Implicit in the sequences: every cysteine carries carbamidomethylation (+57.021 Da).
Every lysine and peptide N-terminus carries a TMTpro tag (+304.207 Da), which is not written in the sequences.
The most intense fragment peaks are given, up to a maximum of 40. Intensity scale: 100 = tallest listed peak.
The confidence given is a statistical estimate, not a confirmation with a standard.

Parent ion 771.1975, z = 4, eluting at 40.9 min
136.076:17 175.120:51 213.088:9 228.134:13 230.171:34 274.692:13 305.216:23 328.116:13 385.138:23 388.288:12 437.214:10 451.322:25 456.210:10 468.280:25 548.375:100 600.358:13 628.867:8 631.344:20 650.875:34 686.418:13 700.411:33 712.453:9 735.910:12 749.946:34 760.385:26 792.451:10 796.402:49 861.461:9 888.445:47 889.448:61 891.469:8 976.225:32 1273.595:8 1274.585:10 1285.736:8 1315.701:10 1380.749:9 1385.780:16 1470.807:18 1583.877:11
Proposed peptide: FKGEETVVIGQGKPYVFDR
Confidence in the match: 99%
Chemical formula: C124[13C]21H228N28[15N]6O38
Error: +4.2 ppm
Matched intensity: 35%
Cleavages seen: 9 of 18
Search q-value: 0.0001
Order not fixed by the main ion series: F1-E5, G10-Q11, G12-K13, P14-V16, F17-D18
Assignments: 175.120 y1; 437.214 y3; 796.402 y6; 1285.736 y8; 1470.807 y10; 735.910 y10++; 792.451 y11++; 600.358 b5++; 650.875 b6++; 700.411 b7++; 749.946 b8++; 136.076 immonium Y; 305.216 intact tag

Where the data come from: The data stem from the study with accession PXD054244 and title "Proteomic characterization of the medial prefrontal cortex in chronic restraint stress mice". Organism: Mus musculus. Recorded for this sample: material: medial prefrontal cortex. Proteins were proteolysed with trypsin. Recorded on Orbitrap Fusion Lumos.